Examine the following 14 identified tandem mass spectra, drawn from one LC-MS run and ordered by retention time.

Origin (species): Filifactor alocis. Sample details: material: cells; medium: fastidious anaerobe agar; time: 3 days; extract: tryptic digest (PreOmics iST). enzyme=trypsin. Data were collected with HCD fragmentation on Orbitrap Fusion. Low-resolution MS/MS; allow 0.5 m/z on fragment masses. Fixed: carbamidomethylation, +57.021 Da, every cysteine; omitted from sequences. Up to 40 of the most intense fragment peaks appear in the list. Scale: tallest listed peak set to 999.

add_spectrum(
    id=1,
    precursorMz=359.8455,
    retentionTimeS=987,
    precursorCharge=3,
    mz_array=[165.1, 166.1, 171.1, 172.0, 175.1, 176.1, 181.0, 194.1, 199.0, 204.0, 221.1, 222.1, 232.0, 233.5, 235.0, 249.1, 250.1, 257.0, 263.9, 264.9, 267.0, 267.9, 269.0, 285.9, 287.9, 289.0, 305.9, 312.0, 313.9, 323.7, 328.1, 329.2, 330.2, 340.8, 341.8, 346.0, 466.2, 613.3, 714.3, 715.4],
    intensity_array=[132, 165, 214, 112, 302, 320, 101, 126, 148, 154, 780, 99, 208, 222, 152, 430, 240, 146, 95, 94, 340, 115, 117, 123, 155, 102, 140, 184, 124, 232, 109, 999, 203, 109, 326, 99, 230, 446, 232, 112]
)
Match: EHPTFHPGR [0.99]
Modified residues: none | Calculated monoisotopic mass: 1076.5152 Da | Bond coverage: 7 of 8 | Neutral mass: 1076.515 Da | Stretches of unproven order: E1-H2
Peak labels:
175.1 → y1
232.0 → y2
329.2 → y3
165.1 → y3(2+)
466.2 → y4
613.3 → y5
714.3 → y6
267.0 → b2
249.1 → b2-18
233.5 → y4(2+) or b4(2+)
715.4 → y6+i

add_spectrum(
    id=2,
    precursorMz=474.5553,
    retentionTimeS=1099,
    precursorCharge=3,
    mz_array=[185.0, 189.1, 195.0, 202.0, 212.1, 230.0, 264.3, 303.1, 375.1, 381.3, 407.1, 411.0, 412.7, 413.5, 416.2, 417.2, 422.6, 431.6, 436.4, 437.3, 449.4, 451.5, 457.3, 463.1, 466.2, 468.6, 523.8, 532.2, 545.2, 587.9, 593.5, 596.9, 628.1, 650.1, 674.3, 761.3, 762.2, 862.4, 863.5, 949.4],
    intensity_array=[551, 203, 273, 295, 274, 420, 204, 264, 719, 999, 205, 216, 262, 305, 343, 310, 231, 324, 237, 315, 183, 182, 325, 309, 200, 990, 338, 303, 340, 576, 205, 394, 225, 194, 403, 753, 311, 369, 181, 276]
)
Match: DNENSTSEEIRK [0.99]
Modified residues: none | Calculated monoisotopic mass: 1420.6430 Da | Bond coverage: 10 of 11 | Neutral mass: 1420.644 Da | Stretches of unproven order: R11-K12
Peak labels:
303.1 → y2
416.2 → y3
545.2 → y4
674.3 → y5
761.3 → y6
381.3 → y6(2+)
862.4 → y7
431.6 → y7(2+)
949.4 → y8
532.2 → y9(2+)
596.9 → y10(2+)
436.4 → y11(3+)
230.0 → b2
375.1 → b7(2+)
466.2 → y8-18(2+)
212.1 → b2-18
202.0 → a2
468.6 → parent-18(3+)
762.2 → y6+i
863.5 → y7+i

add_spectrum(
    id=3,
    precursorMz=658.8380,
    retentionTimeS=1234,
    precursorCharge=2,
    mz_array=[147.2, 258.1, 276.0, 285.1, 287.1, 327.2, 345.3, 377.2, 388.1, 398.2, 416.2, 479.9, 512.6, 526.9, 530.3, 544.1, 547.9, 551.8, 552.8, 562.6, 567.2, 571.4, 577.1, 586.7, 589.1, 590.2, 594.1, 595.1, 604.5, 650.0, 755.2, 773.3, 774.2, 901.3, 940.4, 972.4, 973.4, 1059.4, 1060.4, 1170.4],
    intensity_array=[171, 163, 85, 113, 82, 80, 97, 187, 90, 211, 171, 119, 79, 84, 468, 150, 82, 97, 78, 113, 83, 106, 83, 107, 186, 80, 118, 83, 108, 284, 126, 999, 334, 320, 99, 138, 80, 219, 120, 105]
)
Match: SGISAKPSPDTEK [0.99]
Modified residues: none | Calculated monoisotopic mass: 1315.6620 Da | Bond coverage: 9 of 12 | Neutral mass: 1315.661 Da | Stretches of unproven order: S1-G2, P7-S8, P9-D10
Peak labels:
147.2 → y1
276.0 → y2
377.2 → y3
589.1 → y5
773.3 → y7
901.3 → y8
972.4 → y9
1059.4 → y10
530.3 → y10(2+)
586.7 → y11(2+)
258.1 → b3
416.2 → b5
544.1 → b6
940.4 → b10
1170.4 → b12
755.2 → y7-18
327.2 → b4-18
398.2 → b5-18
388.1 → a5
650.0 → parent-18(2+)
590.2 → y5+i
774.2 → y7+i
973.4 → y9+i
1060.4 → y10+i

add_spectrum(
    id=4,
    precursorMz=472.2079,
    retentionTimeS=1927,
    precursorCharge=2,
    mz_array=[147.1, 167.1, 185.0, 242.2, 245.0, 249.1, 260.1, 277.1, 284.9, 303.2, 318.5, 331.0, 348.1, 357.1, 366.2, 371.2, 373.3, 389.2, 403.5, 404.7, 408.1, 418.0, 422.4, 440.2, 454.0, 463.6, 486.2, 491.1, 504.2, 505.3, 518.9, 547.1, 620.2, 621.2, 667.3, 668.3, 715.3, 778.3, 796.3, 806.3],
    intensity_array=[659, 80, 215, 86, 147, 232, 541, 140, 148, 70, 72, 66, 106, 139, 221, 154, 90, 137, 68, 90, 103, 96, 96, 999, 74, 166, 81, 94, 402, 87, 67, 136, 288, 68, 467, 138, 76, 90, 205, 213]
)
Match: M[Oxidation]EYDEIK [0.99]
Modified residues: oxidation on M1 | Calculated monoisotopic mass: 942.4004 Da | Bond coverage: 6 of 6 | Neutral mass: 942.401 Da | Stretches of unproven order: none
Peak labels:
147.1 → y1
260.1 → y2
389.2 → y3
504.2 → y4
667.3 → y5
796.3 → y6
277.1 → b2
440.2 → b3
242.2 → y2-18
371.2 → y3-18
486.2 → y4-18
778.3 → y6-18
249.1 → a2
505.3 → y4+i
668.3 → y5+i

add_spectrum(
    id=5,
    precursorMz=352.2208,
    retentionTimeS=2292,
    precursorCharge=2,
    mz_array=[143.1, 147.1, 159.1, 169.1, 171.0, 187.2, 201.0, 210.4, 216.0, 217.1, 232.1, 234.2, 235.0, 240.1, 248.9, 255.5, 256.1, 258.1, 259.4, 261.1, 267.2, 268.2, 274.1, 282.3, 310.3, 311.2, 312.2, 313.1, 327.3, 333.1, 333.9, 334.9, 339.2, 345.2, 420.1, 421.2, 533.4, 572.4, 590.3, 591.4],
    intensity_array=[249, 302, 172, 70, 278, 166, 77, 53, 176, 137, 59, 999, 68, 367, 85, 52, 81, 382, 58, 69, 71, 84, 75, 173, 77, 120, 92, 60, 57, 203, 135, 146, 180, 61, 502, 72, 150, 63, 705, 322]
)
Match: LGISVSK [0.99]
Modified residues: none | Calculated monoisotopic mass: 702.4276 Da | Bond coverage: 6 of 6 | Neutral mass: 702.427 Da | Stretches of unproven order: none
Peak labels:
147.1 → y1
234.2 → y2
333.1 → y3
420.1 → y4
533.4 → y5
590.3 → y6
171.0 → b2
216.0 → y2-18
143.1 → a2
256.1 → a3
421.2 → y4+i
591.4 → y6+i

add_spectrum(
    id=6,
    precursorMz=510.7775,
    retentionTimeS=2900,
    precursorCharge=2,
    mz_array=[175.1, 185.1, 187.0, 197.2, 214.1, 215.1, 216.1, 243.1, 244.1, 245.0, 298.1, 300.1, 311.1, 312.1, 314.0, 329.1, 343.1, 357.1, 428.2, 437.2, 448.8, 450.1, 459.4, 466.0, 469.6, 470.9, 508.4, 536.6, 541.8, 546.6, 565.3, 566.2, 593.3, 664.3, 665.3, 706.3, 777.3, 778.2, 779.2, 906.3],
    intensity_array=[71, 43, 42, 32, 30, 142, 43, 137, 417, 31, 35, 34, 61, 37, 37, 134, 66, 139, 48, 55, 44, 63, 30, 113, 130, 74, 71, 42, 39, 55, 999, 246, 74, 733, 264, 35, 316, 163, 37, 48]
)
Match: GGEIVGAYVR [0.99]
Modified residues: none | Calculated monoisotopic mass: 1019.5400 Da | Bond coverage: 6 of 9 | Neutral mass: 1019.540 Da | Stretches of unproven order: G1-E3, Y8-V9
Peak labels:
175.1 → y1
437.2 → y3
508.4 → y4
565.3 → y5
664.3 → y6
777.3 → y7
244.1 → b3
357.1 → b4
329.1 → a4
428.2 → a5
665.3 → y6+i
778.2 → y7+i

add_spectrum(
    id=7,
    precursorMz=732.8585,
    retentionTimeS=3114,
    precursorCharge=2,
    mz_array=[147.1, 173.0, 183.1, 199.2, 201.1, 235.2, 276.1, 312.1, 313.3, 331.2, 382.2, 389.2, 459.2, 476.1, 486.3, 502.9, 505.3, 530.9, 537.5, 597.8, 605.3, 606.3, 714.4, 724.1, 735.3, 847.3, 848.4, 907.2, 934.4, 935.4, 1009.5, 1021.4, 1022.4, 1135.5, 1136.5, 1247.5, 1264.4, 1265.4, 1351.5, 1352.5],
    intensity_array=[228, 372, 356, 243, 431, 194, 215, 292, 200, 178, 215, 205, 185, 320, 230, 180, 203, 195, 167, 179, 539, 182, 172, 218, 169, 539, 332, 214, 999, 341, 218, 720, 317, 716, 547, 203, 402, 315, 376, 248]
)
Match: LSENSSLEESLEK [0.99]
Modified residues: none | Calculated monoisotopic mass: 1463.6991 Da | Bond coverage: 11 of 12 | Neutral mass: 1463.702 Da | Stretches of unproven order: L7-E8
Peak labels:
147.1 → y1
276.1 → y2
389.2 → y3
476.1 → y4
605.3 → y5
847.3 → y7
934.4 → y8
1021.4 → y9
1135.5 → y10
1264.4 → y11
1351.5 → y12
201.1 → b2
530.9 → b5
459.2 → y4-17
1247.5 → y11-17
183.1 → b2-18
312.1 → b3-18
714.4 → b7-17
173.0 → a2
606.3 → y5+i
848.4 → y7+i
935.4 → y8+i
1022.4 → y9+i
1136.5 → y10+i
1265.4 → y11+i
1352.5 → y12+i

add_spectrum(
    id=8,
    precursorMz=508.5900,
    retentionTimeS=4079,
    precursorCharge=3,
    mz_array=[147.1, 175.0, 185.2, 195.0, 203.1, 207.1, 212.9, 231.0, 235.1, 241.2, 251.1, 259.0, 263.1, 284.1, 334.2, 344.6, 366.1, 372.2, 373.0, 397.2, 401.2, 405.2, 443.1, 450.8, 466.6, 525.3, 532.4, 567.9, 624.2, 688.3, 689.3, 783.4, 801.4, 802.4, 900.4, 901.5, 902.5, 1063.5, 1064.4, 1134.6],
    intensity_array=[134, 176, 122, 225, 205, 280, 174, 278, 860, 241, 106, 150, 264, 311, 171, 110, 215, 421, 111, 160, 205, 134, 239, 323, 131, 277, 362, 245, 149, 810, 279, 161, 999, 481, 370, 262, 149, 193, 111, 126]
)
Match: EEMAYVLYQLHK [0.99]
Modified residues: none | Calculated monoisotopic mass: 1522.7490 Da | Bond coverage: 10 of 11 | Neutral mass: 1522.748 Da | Stretches of unproven order: none
Peak labels:
147.1 → y1
284.1 → y2
397.2 → y3
525.3 → y4
263.1 → y4(2+)
688.3 → y5
344.6 → y5(2+)
801.4 → y6
401.2 → y6(2+)
900.4 → y7
450.8 → y7(2+)
1063.5 → y8
532.4 → y8(2+)
1134.6 → y9
567.9 → y9(2+)
259.0 → b2
624.2 → b5
443.1 → b4-18
231.0 → a2 or b4(2+)
802.4 → y6+i
901.5 → y7+i
1064.4 → y8+i

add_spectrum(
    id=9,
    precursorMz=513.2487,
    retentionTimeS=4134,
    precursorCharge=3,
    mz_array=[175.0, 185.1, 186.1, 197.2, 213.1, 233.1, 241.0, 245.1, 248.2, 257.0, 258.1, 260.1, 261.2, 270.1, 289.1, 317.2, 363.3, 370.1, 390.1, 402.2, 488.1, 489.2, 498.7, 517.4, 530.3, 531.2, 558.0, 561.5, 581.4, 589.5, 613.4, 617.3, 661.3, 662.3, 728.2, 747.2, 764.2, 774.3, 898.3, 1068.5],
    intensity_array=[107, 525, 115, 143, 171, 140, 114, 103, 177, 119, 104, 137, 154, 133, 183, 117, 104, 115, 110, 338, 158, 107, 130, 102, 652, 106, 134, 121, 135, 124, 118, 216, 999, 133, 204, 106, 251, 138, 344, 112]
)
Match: TEQEEFIMQINR [0.99]
Modified residues: none | Calculated monoisotopic mass: 1536.7242 Da | Bond coverage: 8 of 11 | Neutral mass: 1536.724 Da | Stretches of unproven order: T1-E4
Peak labels:
175.0 → y1
289.1 → y2
402.2 → y3
530.3 → y4
661.3 → y5
774.3 → y6
488.1 → b4
617.3 → b5
764.2 → b6
581.4 → y9-18(2+)
213.1 → b2-18
531.2 → y4+i
662.3 → y5+i

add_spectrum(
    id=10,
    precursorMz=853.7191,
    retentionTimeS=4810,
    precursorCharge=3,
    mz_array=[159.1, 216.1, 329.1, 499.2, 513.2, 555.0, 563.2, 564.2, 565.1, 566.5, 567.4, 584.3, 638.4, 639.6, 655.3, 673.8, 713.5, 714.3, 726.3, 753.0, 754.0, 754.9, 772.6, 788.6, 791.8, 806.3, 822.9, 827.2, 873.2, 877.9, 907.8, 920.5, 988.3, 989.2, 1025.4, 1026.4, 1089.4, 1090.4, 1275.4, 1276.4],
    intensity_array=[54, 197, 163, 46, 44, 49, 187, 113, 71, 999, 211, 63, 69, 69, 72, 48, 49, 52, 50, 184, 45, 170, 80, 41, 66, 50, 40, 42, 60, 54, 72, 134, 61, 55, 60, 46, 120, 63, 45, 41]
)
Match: TNLLAAAAGENEEWTDM[Oxidation]YPTM[Oxidation]AK [0.99]
Modified residues: oxidation on M17 and oxidation on M21 | Calculated monoisotopic mass: 2558.1305 Da | Bond coverage: 9 of 22 | Neutral mass: 2558.135 Da | Stretches of unproven order: T1-N2, L4-A5, A8-E13, T15-D16, M17-Y18, P19-K23
Peak labels:
563.2 → y5
873.2 → y7
1089.4 → y9
1275.4 → y10
216.1 → b2
329.1 → b3
513.2 → b5
584.3 → b6
655.3 → b7
159.1 → immonium W
1090.4 → y9+i
1276.4 → y10+i

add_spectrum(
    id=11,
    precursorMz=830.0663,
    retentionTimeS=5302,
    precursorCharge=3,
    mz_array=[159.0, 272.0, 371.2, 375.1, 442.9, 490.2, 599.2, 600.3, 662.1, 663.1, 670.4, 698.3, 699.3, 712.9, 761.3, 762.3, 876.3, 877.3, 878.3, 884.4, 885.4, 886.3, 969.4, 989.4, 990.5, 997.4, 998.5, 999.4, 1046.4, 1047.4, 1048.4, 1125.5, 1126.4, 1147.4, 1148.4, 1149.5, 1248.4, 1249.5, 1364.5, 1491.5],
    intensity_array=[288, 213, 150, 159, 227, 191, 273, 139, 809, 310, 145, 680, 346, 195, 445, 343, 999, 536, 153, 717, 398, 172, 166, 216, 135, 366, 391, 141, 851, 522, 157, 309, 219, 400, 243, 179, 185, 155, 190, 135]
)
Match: DRVPMVWIQDTTGIDVGDDAER [0.99]
Modified residues: none | Calculated monoisotopic mass: 2487.1700 Da | Bond coverage: 16 of 21 | Neutral mass: 2487.177 Da | Stretches of unproven order: D1-R2, P4-M5, G17-D18, A20-R22
Peak labels:
375.1 → y3
490.2 → y4
662.1 → y6
761.3 → y7
876.3 → y8
989.4 → y9
1046.4 → y10
1147.4 → y11
1248.4 → y12
1491.5 → y14
272.0 → b2
371.2 → b3
599.2 → b5
698.3 → b6
884.4 → b7
442.9 → b7(2+)
997.4 → b8
1125.5 → b9
712.9 → b12-18(2+)
670.4 → a6
969.4 → a8
159.0 → immonium W
600.3 → b5+i
663.1 → y6+i
699.3 → b6+i
877.3 → y8+i
885.4 → b7+i
990.5 → y9+i
1047.4 → y10+i
1126.4 → b9+i
1148.4 → y11+i
1249.5 → y12+i

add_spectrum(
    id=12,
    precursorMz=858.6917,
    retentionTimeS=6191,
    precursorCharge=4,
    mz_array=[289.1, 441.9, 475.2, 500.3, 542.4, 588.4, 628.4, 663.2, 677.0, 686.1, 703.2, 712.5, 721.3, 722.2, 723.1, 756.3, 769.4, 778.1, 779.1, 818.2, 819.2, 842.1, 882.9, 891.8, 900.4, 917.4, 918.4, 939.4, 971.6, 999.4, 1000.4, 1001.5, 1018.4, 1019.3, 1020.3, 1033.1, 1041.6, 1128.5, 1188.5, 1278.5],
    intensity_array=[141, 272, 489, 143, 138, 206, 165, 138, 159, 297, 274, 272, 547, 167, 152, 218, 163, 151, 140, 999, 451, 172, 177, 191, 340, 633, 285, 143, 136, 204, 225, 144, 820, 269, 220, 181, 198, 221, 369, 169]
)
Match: RVSIGDAGSGVEQNALQVLDAYGLTVDDISVNR [0.99]
Modified residues: none | Calculated monoisotopic mass: 3430.7328 Da | Bond coverage: 18 of 32 | Neutral mass: 3430.738 Da | Stretches of unproven order: R1-D6, A7-G8, S9-G10, Q13-N14, L19-Y22, G23-L24, S30-V31, N32-R33
Peak labels:
289.1 → y2
475.2 → y4
588.4 → y5
703.2 → y6
818.2 → y7
917.4 → y8
1018.4 → y9
1188.5 → y11
628.4 → b6
756.3 → b8
900.4 → b10
999.4 → b11
500.3 → b11(2+)
1128.5 → b12
686.1 → b14(2+)
721.3 → b15(2+)
778.1 → b16(2+)
842.1 → b17(2+)
891.8 → b18(2+)
1000.4 → y9-18
819.2 → y7+i
918.4 → y8+i
1001.5 → y9-18+i
1019.3 → y9+i

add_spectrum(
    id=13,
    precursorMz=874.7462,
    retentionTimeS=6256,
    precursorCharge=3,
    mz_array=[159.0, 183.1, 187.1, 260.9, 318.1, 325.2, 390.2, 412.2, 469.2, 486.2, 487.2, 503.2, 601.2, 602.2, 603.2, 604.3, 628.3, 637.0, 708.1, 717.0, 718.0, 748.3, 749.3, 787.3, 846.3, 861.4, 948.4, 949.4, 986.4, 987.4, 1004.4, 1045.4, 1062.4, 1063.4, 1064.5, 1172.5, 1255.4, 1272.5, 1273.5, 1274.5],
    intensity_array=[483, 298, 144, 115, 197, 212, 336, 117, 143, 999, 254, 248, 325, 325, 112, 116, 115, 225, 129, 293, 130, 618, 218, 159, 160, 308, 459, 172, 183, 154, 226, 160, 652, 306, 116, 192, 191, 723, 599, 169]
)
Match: IEM[Oxidation]LVDEGTWCPLNSLFDPAGNK [0.99]
Modified residues: oxidation on M3 | Calculated monoisotopic mass: 2621.2142 Da | Bond coverage: 15 of 22 | Neutral mass: 2621.217 Da | Stretches of unproven order: E2-M3, D6-E7, G8-T9, P12-L13, P19-A20, G21-K23
Peak labels:
318.1 → y3
486.2 → y5
601.2 → y6
748.3 → y7
861.4 → y8
948.4 → y9
1062.4 → y10
1272.5 → y12
637.0 → y12(2+)
717.0 → y13(2+)
1255.4 → y22(2+)
390.2 → b3
503.2 → b4
602.2 → b5
846.3 → b7
1004.4 → b9
469.2 → y5-17
1045.4 → y10-17
986.4 → b9-18
1172.5 → b10-18 or b21-18(2+)
159.0 → immonium W
487.2 → y5+i
603.2 → b5+i
749.3 → y7+i
949.4 → y9+i
1063.4 → y10+i
1273.5 → y12+i

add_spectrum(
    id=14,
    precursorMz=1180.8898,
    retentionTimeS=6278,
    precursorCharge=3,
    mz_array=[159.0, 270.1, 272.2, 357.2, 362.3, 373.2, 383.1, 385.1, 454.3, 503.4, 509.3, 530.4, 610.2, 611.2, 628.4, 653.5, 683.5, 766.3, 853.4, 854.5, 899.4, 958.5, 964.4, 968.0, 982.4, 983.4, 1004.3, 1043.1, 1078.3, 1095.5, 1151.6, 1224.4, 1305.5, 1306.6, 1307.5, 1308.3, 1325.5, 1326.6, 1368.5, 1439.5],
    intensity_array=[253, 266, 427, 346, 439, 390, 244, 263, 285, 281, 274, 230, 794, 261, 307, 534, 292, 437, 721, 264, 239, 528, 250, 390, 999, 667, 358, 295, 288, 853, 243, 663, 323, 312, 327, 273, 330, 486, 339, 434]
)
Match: TLGLYSPSYEM[Oxidation]QFGPDIWNTEIESGVTFSQK [0.90]
Modified residues: oxidation on M11 | Calculated monoisotopic mass: 3539.6443 Da | Bond coverage: 13 of 30 | Neutral mass: 3539.648 Da | Stretches of unproven order: T1-G3, Y5-F13, G14-I17, I22-E23, G25-V26, S29-K31
Peak labels:
362.3 → y3
509.3 → y4
610.2 → y5
766.3 → y7
853.4 → y8
1095.5 → y10
1224.4 → y11
1325.5 → y12
1439.5 → y13
1004.3 → y18(2+)
272.2 → b3
385.1 → b4
958.5 → b17(2+)
530.4 → b5-18
964.4 → b9-18 or y9-18
982.4 → y9 or b9
1078.3 → y19(2+) or y10-17
159.0 → immonium W
611.2 → y5+i
854.5 → y8+i